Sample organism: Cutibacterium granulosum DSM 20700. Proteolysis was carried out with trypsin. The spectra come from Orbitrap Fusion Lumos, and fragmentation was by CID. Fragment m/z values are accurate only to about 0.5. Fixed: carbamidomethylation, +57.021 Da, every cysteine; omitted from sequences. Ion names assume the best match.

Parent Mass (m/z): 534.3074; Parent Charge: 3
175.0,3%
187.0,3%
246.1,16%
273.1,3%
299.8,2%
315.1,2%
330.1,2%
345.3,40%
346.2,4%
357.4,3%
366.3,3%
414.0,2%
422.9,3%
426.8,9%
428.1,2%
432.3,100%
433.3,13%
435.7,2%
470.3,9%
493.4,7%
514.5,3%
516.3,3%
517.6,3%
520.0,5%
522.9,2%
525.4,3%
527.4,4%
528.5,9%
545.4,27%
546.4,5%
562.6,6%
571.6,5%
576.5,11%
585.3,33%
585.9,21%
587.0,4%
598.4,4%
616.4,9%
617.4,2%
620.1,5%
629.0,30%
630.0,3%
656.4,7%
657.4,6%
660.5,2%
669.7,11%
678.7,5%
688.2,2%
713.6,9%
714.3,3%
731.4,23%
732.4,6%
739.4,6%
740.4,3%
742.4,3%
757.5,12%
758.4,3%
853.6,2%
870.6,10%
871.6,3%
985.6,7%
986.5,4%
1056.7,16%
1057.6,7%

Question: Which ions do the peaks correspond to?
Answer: 246.1 (y2) | 345.3 (y3) | 366.3 (y7++) | 422.9 (y8++) | 426.8 (b7-H2O++) | 432.3 (y4) | 433.3 (y4 isotope) | 470.3 (b4) | 493.4 (b8++) | 527.4 (y5-H2O) | 545.4 (y5) | 546.4 (y5 isotope) | 576.5 (b10-H2O++) | 585.3 (b10++) | 598.4 (y6-H2O) | 616.4 (y6) | 617.4 (y6 isotope) | 629.0 (b11++) | 656.4 (b5) | 669.7 (b12-H2O++) | 731.4 (y7) | 732.4 (y7 isotope) | 739.4 (b6-H2O) | 757.5 (b6) | 758.4 (b6 isotope) | 870.6 (b7) | 871.6 (b7 isotope) | 985.6 (b8) | 986.5 (b8 isotope) | 1056.7 (b9) | 1057.6 (b9 isotope)

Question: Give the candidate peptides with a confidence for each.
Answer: KLDLWTIDALSVAR
Est. probability: 99%

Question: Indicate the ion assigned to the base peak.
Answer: m/z 432.3, ion y4, the last 4 residues (SVAR), charge 1+.

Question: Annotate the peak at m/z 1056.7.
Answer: What appears at m/z 1056.7 is b9, namely the first 9 residues (KLDLWTIDA), charge 1+.

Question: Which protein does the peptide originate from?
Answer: Pyruvate-flavodoxin oxidoreductase (L860_08700, A0A9X5R0A4), residues 541 to 554 (not unique: other genes encoding it, 1).

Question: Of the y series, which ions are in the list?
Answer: y2, y3, y4, y5, y6, y7 and y8.